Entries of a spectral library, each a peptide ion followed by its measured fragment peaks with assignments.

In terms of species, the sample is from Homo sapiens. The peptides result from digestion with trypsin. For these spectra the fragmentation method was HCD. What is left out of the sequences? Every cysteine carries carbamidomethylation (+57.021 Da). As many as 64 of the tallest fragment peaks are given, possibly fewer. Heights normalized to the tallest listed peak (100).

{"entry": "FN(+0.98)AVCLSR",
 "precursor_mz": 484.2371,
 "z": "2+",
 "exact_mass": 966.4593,
 "mz": [102.0552, 103.0542, 109.1016, 110.0715, 112.0872, 120.0809, 129.1023, 130.0652, 130.0862, 133.0431, 136.0758, 141.0659, 143.1180, 147.1129, 158.0924, 159.0765, 159.0917, 159.1124, 165.1022, 166.0610, 169.1337, 170.0599, 175.1189, 178.0527, 187.0712, 187.1079, 201.1232, 204.0807, 210.0252, 217.0988, 225.0975, 232.0753, 237.1346, 240.1343, 244.1647, 245.1246, 246.1272, 260.1063, 262.1508, 263.1026, 274.1231, 286.1397, 288.1342, 306.1448, 334.1389, 341.1570, 369.2429, 375.2358, 387.2023, 405.2128, 417.7692, 441.2183, 478.7196, 492.7140, 518.2393, 535.2662, 537.2629, 545.3388, 634.3342, 665.3109, 705.3702, 802.3823, 803.3745, 820.3976],
 "intensity": [5.1, 2.1, 1.6, 20.3, 1.9, 100.0, 9.3, 4.1, 2.3, 4.7, 3.6, 1.4, 2.3, 3.7, 2.3, 3.4, 5.8, 3.2, 2.5, 1.4, 1.5, 1.7, 10.9, 2.5, 2.5, 1.7, 1.9, 1.8, 2.4, 2.9, 1.5, 1.7, 2.0, 1.7, 4.0, 1.5, 2.2, 2.2, 4.2, 17.3, 1.7, 2.5, 2.6, 2.6, 3.9, 1.6, 1.9, 5.2, 2.7, 2.4, 3.4, 2.7, 1.9, 2.3, 2.2, 23.4, 2.3, 2.2, 20.8, 2.7, 14.4, 1.7, 3.8, 29.0],
 "ann": ["", "", "", "", "imm(R-NH3)", "imm(F)", "", "", "", "imm(C(cam))", "", "", "", "", "y1-NH3+", "N(+0.98)A-CO internal", "", "", "", "", "", "", "y1+", "", "N(+0.98)A internal", "", "LS internal", "", "", "", "", "", "", "", "", "y2-NH3+", "CL-CO internal", "VC internal", "y2+", "b2+", "CL internal", "N(+0.98)AV internal", "", "a3+", "b3+", "", "", "y3+", "", "", "", "", "", "", "y4-NH3+", "y4+", "", "", "y5+", "", "y6+", "y7-H2O+", "y7-NH3+", "y7+"]}
How sure: 0.99

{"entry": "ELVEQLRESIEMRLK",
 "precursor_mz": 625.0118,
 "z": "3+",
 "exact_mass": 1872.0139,
 "mz": [129.1030, 136.0758, 147.1134, 185.1649, 187.1448, 193.0981, 197.1290, 201.1235, 215.1180, 215.1390, 225.1234, 229.1182, 240.0957, 243.1339, 258.1094, 296.1967, 324.1923, 419.2418, 438.7552, 453.2341, 511.2806, 527.2947, 544.3019, 547.3399, 581.3249, 596.3208, 607.2947, 619.0074, 629.3500, 637.8646, 676.3809, 686.3612, 692.8909, 693.3840, 693.8772, 695.3698, 701.8943, 717.4138, 718.4104, 748.8992, 751.9006, 756.3853, 757.4108, 757.9094, 766.4166, 789.4658, 798.4353, 806.9501, 807.4294, 807.9415, 815.9509, 850.4839, 856.4512, 872.4895, 872.9893, 876.4966, 901.5339, 979.5291, 1005.5468, 1048.5375, 1049.5487, 1066.5518, 1084.5757, 1179.6373],
 "intensity": [1.8, 7.0, 2.3, 3.8, 1.9, 2.0, 15.6, 4.9, 1.9, 52.7, 9.0, 8.5, 1.8, 25.4, 2.1, 12.8, 14.5, 2.2, 2.2, 6.3, 3.8, 4.7, 6.2, 21.8, 20.2, 2.1, 3.8, 18.1, 2.2, 28.6, 29.4, 2.1, 6.0, 14.9, 10.3, 4.3, 44.8, 3.7, 5.5, 5.8, 12.2, 2.2, 19.3, 24.2, 100.0, 8.1, 4.4, 2.2, 10.9, 6.2, 93.4, 3.4, 2.0, 2.2, 4.5, 6.0, 3.6, 4.2, 7.2, 3.6, 4.0, 11.3, 6.7, 2.1],
 "ann": ["y1-H2O+", "", "y1+", "", "", "", "", "SI internal", "", "a2+", "b2-H2O+", "VE internal", "EQ-H2O internal", "b2+", "EQ internal", "", "b3-H2O+", "", "y7++", "b4-H2O+", "y12+++", "EQLR internal", "y13+++", "y4+", "y9++", "", "", "precursor-H2O+++", "y10-NH3++", "y10++", "y5+", "", "y11-H2O++", "y11-NH3++", "", "b6-NH3+", "y11++", "", "", "", "", "", "y12-H2O++", "y12-NH3++", "y12++", "y6+", "", "y13-H2O++", "b13++", "", "y13++", "b7-H2O+", "", "y14++", "y14++ 13C", "y7+", "", "b8-H2O+", "y8+", "", "", "b9-H2O+", "b9+", "b10-H2O+"]}
How sure: 0.99